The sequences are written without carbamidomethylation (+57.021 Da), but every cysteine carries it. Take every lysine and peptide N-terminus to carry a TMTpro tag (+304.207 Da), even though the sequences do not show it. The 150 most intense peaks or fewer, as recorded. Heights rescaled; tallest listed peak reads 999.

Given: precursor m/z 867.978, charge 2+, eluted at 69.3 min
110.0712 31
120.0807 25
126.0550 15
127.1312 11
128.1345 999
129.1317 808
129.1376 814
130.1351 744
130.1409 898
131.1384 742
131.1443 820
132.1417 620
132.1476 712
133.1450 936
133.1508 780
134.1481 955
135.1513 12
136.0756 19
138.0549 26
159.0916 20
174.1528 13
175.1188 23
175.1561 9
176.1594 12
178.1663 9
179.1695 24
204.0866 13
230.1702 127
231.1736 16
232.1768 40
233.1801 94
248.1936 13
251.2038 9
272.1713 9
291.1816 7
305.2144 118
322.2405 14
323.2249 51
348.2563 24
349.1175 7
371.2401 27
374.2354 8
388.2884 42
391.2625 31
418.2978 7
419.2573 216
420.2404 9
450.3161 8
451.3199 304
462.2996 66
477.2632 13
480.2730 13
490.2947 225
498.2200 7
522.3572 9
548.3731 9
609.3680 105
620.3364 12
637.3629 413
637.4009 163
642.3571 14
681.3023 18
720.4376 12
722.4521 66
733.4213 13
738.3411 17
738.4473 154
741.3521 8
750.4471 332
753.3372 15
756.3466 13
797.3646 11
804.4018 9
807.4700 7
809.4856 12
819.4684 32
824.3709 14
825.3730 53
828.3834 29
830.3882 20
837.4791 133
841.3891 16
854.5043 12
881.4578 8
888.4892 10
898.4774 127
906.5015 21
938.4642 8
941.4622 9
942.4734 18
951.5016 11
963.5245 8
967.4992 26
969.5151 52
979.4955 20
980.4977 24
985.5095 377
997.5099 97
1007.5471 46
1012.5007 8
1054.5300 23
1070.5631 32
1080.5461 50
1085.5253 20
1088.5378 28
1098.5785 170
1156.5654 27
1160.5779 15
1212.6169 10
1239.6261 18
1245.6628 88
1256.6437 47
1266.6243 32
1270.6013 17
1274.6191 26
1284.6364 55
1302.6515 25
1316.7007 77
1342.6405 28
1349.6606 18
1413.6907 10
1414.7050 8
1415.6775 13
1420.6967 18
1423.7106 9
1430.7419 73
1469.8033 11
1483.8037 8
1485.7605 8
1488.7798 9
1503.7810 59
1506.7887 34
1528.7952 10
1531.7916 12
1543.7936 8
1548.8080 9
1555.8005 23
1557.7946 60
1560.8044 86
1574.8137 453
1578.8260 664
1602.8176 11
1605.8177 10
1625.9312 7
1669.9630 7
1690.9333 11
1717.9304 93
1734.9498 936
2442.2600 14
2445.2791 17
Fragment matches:
451.3199	y1
637.4009	y2
738.4473	y3
898.4774	y4
985.5095	y5
1245.6628	y7
1316.7007	y8
419.2573	b1
490.2947	b2
637.3629	b3
750.4471	b4
837.4791	b5
997.5099	b6
1284.6364	b8
720.4376	y3-H2O
881.4578	y4-NH3
967.4992	y5-H2O
620.3364	b3-NH3
733.4213	b4-NH3
819.4684	b5-H2O
979.4955	b6-H2O
1080.5461	b7-H2O
1266.6243	b8-H2O
391.2625	a1
462.2996	a2
609.3680	a3
722.4521	a4
809.4856	a5
969.5151	a6
1256.6437	a8
1734.9498	precursor
349.1175	internal SCT
120.0807	immonium F
159.0916	immonium W
305.2144	tag ion
127.1312	reporter ion
128.1345	reporter ion
129.1317	reporter ion
129.1376	reporter ion
130.1351	reporter ion
130.1409	reporter ion
131.1384	reporter ion
131.1443	reporter ion
132.1417	reporter ion
132.1476	reporter ion
133.1450	reporter ion
133.1508	reporter ion
134.1481	reporter ion
135.1513	reporter ion
980.4977	b6-H2O 13C
First choice: NAFISCTWK (0.99)
PTMs: only the fixed ones | Theoretical neutral mass: 1733.9420 Da | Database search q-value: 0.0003 | Source protein: Exocyst complex component 1 (Exoc1, A0A8I5ZLJ5) | Observed mass: 1733.941 Da

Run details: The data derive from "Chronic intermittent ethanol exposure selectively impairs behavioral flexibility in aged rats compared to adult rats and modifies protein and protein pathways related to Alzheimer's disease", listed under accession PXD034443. Source organism: Rattus norvegicus. The proteins had been digested by trypsin. Instrument = Q Exactive HF.